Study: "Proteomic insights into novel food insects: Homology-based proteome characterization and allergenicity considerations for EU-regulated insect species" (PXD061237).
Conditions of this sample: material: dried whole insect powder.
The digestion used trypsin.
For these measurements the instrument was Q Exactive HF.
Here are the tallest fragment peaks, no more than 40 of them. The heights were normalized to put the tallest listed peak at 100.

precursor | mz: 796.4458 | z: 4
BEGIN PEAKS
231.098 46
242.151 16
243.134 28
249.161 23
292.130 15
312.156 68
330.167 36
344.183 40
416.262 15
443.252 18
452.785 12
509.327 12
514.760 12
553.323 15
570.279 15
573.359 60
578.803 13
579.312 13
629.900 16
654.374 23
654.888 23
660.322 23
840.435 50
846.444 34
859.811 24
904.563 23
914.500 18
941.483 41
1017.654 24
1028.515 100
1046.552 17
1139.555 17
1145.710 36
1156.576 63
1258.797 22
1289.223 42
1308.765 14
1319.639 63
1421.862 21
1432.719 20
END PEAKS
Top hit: VTELYPNVLRPLLIQIYQSTGETHQIR picked at isotope +1
Conf.: 0.40
Also possible: VTELYPN[Deamidated]VLRPLLIQIYQSTGETHQIR (0.35); VTELYPNVLRPLLIQ[Deamidated]IYQSTGETHQIR (0.05); something else (0.20)
Identified fragments for the leading candidate: 231.098 -> TE internal, 242.151 -> IQ internal, 243.134 -> EL internal, 292.130 -> YQ internal, 312.156 -> b3-H2O, 330.167 -> b3, 344.183 -> TEL internal, 416.262 -> y3, 443.252 -> b4, 514.760 -> y9(2+), 553.323 -> y4, 570.279 -> y10-NH3(2+), 654.374 -> y5, 660.322 -> y11(2+), 840.435 -> y7, 941.483 -> y8, 1028.515 -> y9, 1139.555 -> y10-NH3, 1156.576 -> y10, 1319.639 -> y11, 1432.719 -> y12